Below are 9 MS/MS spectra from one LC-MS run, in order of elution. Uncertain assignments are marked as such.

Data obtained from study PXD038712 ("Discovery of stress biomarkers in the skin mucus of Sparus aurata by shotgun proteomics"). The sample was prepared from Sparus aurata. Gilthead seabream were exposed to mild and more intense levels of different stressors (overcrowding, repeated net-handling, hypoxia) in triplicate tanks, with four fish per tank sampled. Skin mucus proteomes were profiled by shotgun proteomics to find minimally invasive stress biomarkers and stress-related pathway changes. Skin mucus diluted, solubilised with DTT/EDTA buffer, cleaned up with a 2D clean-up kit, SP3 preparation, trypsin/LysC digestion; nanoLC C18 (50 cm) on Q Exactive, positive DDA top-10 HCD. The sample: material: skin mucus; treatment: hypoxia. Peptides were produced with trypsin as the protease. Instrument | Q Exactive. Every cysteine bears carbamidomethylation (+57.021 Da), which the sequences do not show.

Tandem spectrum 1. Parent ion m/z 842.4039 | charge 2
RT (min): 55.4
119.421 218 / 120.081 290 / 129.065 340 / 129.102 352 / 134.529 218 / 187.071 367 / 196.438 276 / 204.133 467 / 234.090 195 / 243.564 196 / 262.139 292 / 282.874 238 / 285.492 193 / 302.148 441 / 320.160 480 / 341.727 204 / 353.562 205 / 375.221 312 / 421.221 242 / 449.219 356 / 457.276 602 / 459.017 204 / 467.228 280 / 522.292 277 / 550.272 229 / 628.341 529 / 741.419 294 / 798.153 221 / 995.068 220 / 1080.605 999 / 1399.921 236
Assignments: 457.276: y4 | 628.341: y6 +GN | 741.419: y7 +I | 1080.605: y10 +PEL | 187.071: b2 +GE | 129.102: y1-H2O
Best match: GEEQCPELIGNPVNK
Match probability: 90%
Mods: only the fixed ones; Theoretical neutral mass: 1682.7934 Da; Matched intensity: 32%

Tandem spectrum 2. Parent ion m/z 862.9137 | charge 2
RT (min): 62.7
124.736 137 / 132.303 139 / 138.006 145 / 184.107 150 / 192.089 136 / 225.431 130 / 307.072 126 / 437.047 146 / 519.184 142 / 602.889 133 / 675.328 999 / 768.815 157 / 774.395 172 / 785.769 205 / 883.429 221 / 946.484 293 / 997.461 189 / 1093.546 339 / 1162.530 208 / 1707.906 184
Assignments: 675.328: y6 | 774.395: y7 +V | 946.484: y9 +AT | 1093.546: y10 +F
Best match: ALTGCEFATVPNETSK
Match probability: 90%
Mods: only the fixed ones; Theoretical neutral mass: 1723.8087 Da; Matched intensity: 41%

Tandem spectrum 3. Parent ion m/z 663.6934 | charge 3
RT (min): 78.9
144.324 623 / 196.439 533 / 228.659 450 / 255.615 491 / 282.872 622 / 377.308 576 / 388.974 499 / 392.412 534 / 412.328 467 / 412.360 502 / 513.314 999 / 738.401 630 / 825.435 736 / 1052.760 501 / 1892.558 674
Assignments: 513.314: y4 | 738.401: b6 | 825.435: b7 +S
Best match: RVQPAWSPPAGTEVPQLR
Match probability: 60%

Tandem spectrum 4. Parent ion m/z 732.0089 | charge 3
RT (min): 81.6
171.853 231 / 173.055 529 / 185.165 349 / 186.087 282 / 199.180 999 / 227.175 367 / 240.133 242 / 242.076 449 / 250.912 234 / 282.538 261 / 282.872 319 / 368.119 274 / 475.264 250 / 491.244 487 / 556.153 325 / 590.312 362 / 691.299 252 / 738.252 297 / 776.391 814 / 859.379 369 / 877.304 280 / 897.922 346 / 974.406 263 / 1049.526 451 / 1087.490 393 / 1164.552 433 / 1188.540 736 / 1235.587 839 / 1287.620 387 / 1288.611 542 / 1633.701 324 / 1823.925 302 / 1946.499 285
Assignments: 859.379: y7 | 974.406: y8 +D | 1087.490: y9 +I | 1188.540: y10 +T | 173.055: b2 +DG | 242.076: b3-H2O
Best match: DGSSGGVAYIVTIDEHSTEEK
Match probability: 90%
Mods: none; Theoretical neutral mass: 2193.0073 Da; Matched intensity: 21%

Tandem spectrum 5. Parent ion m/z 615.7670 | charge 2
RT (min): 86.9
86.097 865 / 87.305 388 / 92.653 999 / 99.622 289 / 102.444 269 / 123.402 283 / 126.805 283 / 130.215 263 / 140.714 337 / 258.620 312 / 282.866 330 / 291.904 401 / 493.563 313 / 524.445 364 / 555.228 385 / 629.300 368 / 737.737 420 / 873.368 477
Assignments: 629.300: y5 | 873.368: y7 +DE | 86.097: imm(L/I)
Best match: [Acetyl]-SDIDEGFYSR
Match probability: 60%

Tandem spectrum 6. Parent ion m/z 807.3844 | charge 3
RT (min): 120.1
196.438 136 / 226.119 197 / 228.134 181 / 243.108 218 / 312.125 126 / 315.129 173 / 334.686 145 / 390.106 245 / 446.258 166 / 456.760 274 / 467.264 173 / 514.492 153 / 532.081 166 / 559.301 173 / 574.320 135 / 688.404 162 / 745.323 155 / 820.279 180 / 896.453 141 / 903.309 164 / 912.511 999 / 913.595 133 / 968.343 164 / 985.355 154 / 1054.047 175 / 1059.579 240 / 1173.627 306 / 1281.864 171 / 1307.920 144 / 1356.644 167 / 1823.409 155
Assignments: 446.258: y4 | 574.320: y5 +Q | 912.511: y8 +PQI | 456.760: y8²⁺ | 1059.579: y9 +F | 1173.627: y10 +N | 390.106: b3 +CND | 820.279: b7 | 903.309: b8-H2O | 226.119: int(PQ) | 228.134: int(VQ) | 243.108: int(QN) | 315.129: int(QEG) | 467.264: int(PQIQ)
Best match: CNDSLDDTVVQNFPQIQEGLK
Match probability: 90%
Mods: only the fixed ones; Theoretical neutral mass: 2419.1326 Da; Matched intensity: 58%

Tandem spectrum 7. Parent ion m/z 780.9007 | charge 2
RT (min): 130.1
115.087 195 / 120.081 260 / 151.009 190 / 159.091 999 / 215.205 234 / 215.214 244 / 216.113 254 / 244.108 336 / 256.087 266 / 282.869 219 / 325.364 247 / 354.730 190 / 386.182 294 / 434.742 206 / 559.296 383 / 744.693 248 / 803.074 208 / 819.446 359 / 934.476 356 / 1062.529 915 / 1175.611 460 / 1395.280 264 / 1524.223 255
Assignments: 559.296: y4 | 819.446: y6 +FL | 934.476: y7 +D | 1062.529: y8 +Q | 1175.611: y9 +L | 386.182: b4 | 115.087: a2 | 216.113: int(GW-CO) | 244.108: int(GW) | 120.081: imm(F) | 159.091: imm(W)
Best match: AAGWLQDFLQQQR
Match probability: 90%
Mods: none; Theoretical neutral mass: 1559.7845 Da; Matched intensity: 63%

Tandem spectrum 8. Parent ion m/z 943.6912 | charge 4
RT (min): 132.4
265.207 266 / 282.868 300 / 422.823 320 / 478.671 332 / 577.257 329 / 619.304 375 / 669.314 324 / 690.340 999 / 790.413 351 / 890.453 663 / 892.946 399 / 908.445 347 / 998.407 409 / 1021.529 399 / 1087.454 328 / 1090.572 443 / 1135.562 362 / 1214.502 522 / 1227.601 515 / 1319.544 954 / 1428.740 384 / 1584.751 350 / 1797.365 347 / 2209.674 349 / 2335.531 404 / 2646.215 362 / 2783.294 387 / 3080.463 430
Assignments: 619.304: y6 | 690.340: y7 +A | 890.453: y9 +TV | 1090.572: y11 +SI | 892.946: y17²⁺ | 998.407: b9 | 1319.544: b12 +SFS | 3080.463: y30-NH3 | 1214.502: b11-H2O
Best match: DCGGWVHSVSFSPSGDQLAWVAHNSSITVADATQGK
Match probability: 60%

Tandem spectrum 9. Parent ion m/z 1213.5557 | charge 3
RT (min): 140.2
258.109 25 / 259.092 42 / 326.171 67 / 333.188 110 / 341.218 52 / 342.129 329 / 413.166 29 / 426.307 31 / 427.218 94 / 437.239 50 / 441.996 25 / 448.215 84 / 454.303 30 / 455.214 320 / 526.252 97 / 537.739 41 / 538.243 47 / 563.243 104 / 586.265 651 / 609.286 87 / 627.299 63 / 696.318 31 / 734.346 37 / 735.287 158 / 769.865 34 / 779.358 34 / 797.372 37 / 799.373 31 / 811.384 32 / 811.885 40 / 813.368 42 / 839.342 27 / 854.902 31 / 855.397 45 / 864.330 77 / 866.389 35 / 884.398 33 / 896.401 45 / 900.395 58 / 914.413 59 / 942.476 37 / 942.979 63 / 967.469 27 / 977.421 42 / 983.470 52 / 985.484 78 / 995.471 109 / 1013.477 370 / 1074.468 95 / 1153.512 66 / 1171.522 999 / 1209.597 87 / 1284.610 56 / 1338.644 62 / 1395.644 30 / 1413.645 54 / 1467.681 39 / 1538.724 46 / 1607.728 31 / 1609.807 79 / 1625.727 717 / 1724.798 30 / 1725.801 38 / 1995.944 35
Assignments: 333.188: y3 +ASR | 448.215: y4 +D | 563.243: y5 +D | 735.287: y7 +GD | 864.330: y8 +E | 977.421: y9 +L | 1074.468: y10 +P | 537.739: y10²⁺ | 1171.522: y11 +P | 586.265: y11²⁺ | 1284.610: y12 +I | 1413.645: y13 +E | 1625.727: y15 +PD | 813.368: y15²⁺ | 1724.798: y16 +V | 341.218: b4 | 454.303: b5 +I | 914.413: b9 | 1013.477: b10 +V | 1209.597: b12 +PV | 1338.644: b13 +E | 1467.681: b14 +E | 1538.724: b15 +A | 1153.512: y11-H2O | 1395.644: y13-H2O | 1607.728: y15-H2O | 896.401: b9-H2O | 995.471: b10-H2O | 1995.944: b20-H2O | 426.307: a5 | 985.484: a10 | 259.092: int(EE) | 326.171: int(PVE) | 342.129: int(PDE) | 437.239: int(EIPP) | 455.214: int(PVEE) | 526.252: int(PVEEA) | 609.286: int(PPLEGD) | 627.299: int(PVEEAT) | 538.243: y10²⁺ iso1 | 1725.801: y16 iso1
Best match: LGLGIDDDDVPVEEATSTSVPDEIPPLEGDDDASR
Match probability: 90%
Mods: none; Theoretical neutral mass: 3637.6643 Da; Matched intensity: 86%